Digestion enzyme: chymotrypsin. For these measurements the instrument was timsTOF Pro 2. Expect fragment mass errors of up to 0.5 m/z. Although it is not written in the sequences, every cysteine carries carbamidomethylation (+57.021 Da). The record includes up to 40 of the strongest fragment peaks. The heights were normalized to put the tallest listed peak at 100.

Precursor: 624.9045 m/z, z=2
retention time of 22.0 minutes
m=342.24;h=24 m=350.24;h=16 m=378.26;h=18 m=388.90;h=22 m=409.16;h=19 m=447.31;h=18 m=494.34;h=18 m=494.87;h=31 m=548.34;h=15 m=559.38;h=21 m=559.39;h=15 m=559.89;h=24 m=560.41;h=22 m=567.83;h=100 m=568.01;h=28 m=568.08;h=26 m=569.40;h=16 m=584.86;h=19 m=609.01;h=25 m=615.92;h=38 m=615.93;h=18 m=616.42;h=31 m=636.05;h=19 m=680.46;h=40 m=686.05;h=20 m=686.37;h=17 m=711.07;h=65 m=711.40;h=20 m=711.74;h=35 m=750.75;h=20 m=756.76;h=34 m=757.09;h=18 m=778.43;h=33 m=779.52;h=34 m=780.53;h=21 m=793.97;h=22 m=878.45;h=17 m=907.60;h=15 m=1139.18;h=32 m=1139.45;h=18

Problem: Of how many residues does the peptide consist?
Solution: 11 residues long.

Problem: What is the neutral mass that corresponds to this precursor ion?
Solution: Computed: 1247.794 Da. Method: (m/z − 1.00728) × 2.

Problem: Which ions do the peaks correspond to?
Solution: 680.46 y6; 779.52 y7 +V; 907.60 y8 +K; 560.41 y10²⁺ +VI; 342.24 b3 +EVI; 569.40 b5 +KV; 559.39 b10²⁺; 615.92 precursor-H2O²⁺; 780.53 y7 M+1

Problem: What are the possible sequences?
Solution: EVIKVIHGKLL
Assignment confidence: 0.99